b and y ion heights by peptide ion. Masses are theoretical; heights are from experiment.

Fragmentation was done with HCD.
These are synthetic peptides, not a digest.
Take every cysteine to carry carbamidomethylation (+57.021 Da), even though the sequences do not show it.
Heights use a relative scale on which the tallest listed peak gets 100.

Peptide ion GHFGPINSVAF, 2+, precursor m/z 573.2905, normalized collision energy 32
166.086 100 y1
195.088 13 b2
237.123 62 y2
248.619 2 b5++
305.161 4 b6++
342.156 13 b3
362.182 7 b7++
399.178 11 b4
405.698 25 b8++
455.233 3 b9++
496.230 5 b5
609.314 35 b6
650.351 2 y6
723.357 30 b7
810.389 60 b8
909.458 32 b9
980.495 19 b10

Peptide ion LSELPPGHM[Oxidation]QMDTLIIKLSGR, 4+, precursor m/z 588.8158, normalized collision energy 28
175.119 2 y1
201.123 8 b2
319.172 2 y3
330.166 12 b3
337.221 3 y6++
393.763 3 y7++
432.257 6 y4
443.250 4 b4
500.829 2 y9++
560.352 6 y5
604.987 9 y16+++
619.289 4 b11++
637.338 100 y17+++
673.436 7 y6
675.032 9 y18+++
718.047 6 y19+++
747.057 14 y20+++
761.410 3 y13++
786.520 4 y7
858.450 2 y15++
906.977 7 y16++
955.503 10 y17++
1237.570 1 b11

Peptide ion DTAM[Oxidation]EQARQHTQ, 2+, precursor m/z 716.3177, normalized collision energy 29
147.076 6 y1
217.082 4 b2
248.124 39 y2
288.119 5 b3
385.183 22 y3
435.154 12 b4
513.242 5 y4
572.762 10 y9++
592.759 59 b10++
608.280 24 y10++
643.283 100 b11++
658.804 38 y11++
669.343 17 y5
740.380 16 y6
763.293 6 b7
868.438 15 y7
919.394 6 b8
997.481 15 y8
1047.452 18 b9
1144.516 6 y9
1184.511 23 b10

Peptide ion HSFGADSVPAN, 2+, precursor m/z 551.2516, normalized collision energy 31
133.061 42 y1
204.098 12 y2
225.098 7 b2
301.151 100 y3
372.167 3 b3
400.219 1 y4
429.188 1 b4
500.225 5 b5
615.252 8 b6
702.284 12 b7
801.353 33 b8
969.442 4 b10

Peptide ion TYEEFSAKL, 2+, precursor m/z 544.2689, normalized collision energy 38
132.102 13 y1
260.197 100 y2
265.118 87 b2
331.234 38 y3
394.161 12 b3
418.266 45 y4
523.203 6 b4
565.334 27 y5
694.377 28 y6
823.420 55 y7
986.483 9 y8

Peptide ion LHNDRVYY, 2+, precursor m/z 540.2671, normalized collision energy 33
182.081 12 y1
251.150 36 b2
318.664 5 b5++
345.145 5 y2
365.193 2 b3
368.198 6 b6++
449.730 4 b7++
480.220 1 b4
483.725 83 y7++
600.314 8 y4
636.321 4 b5
715.341 13 y5
735.390 5 b6
829.384 100 y6
898.453 3 b7
966.443 9 y7

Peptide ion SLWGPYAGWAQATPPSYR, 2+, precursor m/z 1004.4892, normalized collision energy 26
175.119 3 y1
201.123 2 b2
338.182 2 y2
387.203 2 b3
444.224 7 b4
522.267 5 y4
619.320 100 y5
704.340 3 b6
720.367 15 y6
775.377 8 b7
782.881 18 y14++
791.405 11 y7
811.392 17 y15++
832.399 2 b8
904.431 25 y16++
919.463 12 y8
990.500 20 y9
1018.478 5 b9
1089.515 3 b10
1176.580 6 y10
1217.574 3 b11
1233.601 26 y11
1288.611 4 b12
1304.638 7 y12
1389.659 13 b13
1564.754 5 y14
1621.776 4 y15

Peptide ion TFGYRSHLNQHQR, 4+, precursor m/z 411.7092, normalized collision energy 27
175.119 3 y1
220.622 2 y3++
249.123 4 b2
303.178 6 y2
341.673 5 y5++
398.215 7 y6++
440.236 9 y3
446.897 4 y10+++
465.904 100 y11+++
510.260 2 y8++
514.927 43 y12+++
538.767 1 b9++
568.295 6 y4
669.842 1 y10++
682.338 12 y5
698.353 4 y11++
795.422 2 y6

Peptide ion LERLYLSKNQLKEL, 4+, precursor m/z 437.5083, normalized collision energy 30
132.102 87 y1
243.134 72 b2
261.145 6 y2
338.195 6 b5++
373.217 5 b9+++
389.239 28 y3
399.235 25 b3
436.764 10 y7++
480.280 53 y8++
502.300 30 b8++
512.319 29 b4
536.822 27 y9++
539.310 30 b13+++
545.314 100 y13+++
618.353 8 y10++
623.351 12 b10++
675.382 54 b5
744.425 28 y6
872.520 6 y7

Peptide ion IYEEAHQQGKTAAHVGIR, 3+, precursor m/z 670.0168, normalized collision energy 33
175.119 65 y1
277.155 35 b2
288.203 6 y2
291.180 8 y5++
326.698 6 y6++
345.224 32 y3
406.197 11 b3
412.741 8 y8++
444.293 35 y4
505.299 7 y10++
581.352 34 y5
633.357 18 y12++
643.312 11 b11++
701.887 54 y13++
714.349 7 b13++
723.426 45 y7
737.405 56 y14++
743.336 6 b6
801.927 46 y15++
824.474 70 y8
832.413 10 b15++
866.448 100 y16++
871.394 8 b7
917.466 18 b17++
947.980 93 y17++
952.569 7 y9
1009.590 44 y10
1137.649 42 y11
1265.707 30 y12

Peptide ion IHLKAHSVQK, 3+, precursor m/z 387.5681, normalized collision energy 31
147.113 77 y1
251.150 100 b2
275.171 13 y2
299.669 6 y5++
364.234 13 b3
374.240 5 y3
399.235 19 y7++
455.777 39 y8++
461.272 34 y4
524.307 30 y9++
598.331 17 y5
669.368 40 y6
797.463 22 y7

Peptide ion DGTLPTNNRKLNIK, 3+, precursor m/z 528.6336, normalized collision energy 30
147.113 3 y1
173.056 2 b2
260.197 1 y2
274.103 14 b3
550.830 4 y9++
599.357 100 y10++
655.899 20 y11++
706.423 5 y12++

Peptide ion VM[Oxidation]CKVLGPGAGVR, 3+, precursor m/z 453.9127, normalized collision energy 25
175.119 5 y1
247.111 13 b2
274.187 1 y2
278.664 100 y6++
307.174 33 y7++
317.656 4 b5++
331.209 15 y3
363.716 3 y8++
374.198 7 b6++
402.246 13 y4
402.709 6 b7++
407.142 4 b3
451.235 2 b8++
459.267 54 y5
477.298 8 y10++
479.746 1 b9++
515.265 1 b10++
535.237 10 b4
556.320 42 y6
557.313 71 y11++
613.342 63 y7
630.831 57 y12++
634.305 16 b5
726.426 18 y8
747.389 11 b6
804.411 14 b7
825.494 9 y9